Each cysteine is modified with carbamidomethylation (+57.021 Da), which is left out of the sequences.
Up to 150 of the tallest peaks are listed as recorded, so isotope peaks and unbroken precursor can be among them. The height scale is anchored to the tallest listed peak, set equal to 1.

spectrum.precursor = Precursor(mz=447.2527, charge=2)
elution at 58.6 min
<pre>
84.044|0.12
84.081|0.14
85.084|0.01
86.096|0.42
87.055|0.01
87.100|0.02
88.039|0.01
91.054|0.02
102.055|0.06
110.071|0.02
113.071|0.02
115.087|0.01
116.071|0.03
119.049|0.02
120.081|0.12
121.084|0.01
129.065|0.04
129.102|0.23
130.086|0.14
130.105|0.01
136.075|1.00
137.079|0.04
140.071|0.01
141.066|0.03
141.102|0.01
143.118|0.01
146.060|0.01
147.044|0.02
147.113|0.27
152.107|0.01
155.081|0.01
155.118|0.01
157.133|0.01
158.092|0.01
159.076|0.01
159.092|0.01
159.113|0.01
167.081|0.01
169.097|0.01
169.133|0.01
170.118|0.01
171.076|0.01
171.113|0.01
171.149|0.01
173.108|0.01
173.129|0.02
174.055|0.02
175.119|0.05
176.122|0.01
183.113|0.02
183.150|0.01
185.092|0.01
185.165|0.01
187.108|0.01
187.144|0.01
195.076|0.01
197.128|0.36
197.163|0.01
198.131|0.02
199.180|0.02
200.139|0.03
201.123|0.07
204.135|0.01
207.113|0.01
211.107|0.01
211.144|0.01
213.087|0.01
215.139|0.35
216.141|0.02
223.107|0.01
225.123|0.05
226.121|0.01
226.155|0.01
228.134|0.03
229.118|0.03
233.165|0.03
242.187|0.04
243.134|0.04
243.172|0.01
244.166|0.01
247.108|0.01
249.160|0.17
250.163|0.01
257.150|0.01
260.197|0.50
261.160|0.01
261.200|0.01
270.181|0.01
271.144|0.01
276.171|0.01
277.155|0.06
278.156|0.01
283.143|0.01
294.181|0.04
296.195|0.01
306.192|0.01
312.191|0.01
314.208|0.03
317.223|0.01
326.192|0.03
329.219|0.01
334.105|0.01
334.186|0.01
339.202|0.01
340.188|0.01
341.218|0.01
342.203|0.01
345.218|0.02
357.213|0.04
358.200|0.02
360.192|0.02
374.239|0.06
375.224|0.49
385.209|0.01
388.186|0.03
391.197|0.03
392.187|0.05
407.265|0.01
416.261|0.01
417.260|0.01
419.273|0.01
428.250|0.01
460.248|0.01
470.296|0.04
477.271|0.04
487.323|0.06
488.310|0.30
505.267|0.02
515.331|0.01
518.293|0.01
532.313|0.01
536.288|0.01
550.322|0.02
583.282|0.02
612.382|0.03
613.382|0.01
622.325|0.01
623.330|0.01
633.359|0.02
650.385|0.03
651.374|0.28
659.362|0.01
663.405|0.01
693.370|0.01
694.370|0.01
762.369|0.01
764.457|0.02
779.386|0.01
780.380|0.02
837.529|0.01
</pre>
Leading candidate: ELYLN[+0.9840]LK
P(correct): 0.99
Molecular formula: C42H68N8O13 | Mass error: +0.3 ppm | Share of listed intensity explained: 71% | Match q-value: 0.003 | Order taken from the database: none
Fragment ions: 147.113 (y1) | 260.197 (y2) | 375.224 (y3) | 488.310 (y4) | 651.374 (y5) | 326.192 (y5^2+) | 764.457 (y6) | 243.134 (b2) | 129.102 (y1-H2O) | 130.086 (y1-NH3) | 242.187 (y2-H2O) | 243.172 (y2-NH3) | 357.213 (y3-H2O) | 358.200 (y3-NH3) | 470.296 (y4-H2O) | 225.123 (b2-H2O) | 388.186 (b3-H2O) | 102.055 (a1) | 215.139 (a2) | 201.123 (LN[+0.9840]-CO internal) | 229.118 (LN[+0.9840] internal) | 249.160 (LY-CO internal) | 277.155 (LY internal) | 342.203 (LN[+0.9840]L internal) | 505.267 (LYLN[+0.9840] internal) | 84.044 (imm(E-H2O)) | 84.081 (imm(K-NH3)) | 86.096 (imm(L/I)) | 136.075 (imm(Y)) | 85.084 (imm(K-NH3) isotope) | 87.100 (imm(L/I) isotope) | 130.105 (y1-H2O isotope) | 137.079 (imm(Y) isotope) | 216.141 (a2 isotope) | 250.163 (LY-CO internal isotope) | 261.200 (y2 isotope) | 278.156 (LY internal isotope)

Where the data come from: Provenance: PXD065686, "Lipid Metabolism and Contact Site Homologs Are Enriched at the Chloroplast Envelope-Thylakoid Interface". The biological source of the sample is Lathyrus oleraceus. The sample: material: chloroplast membrane fraction; extract: sucrose gradient membrane fraction, in-gel tryptic digest. Enzyme: trypsin. Note that the instrument was Orbitrap Eclipse.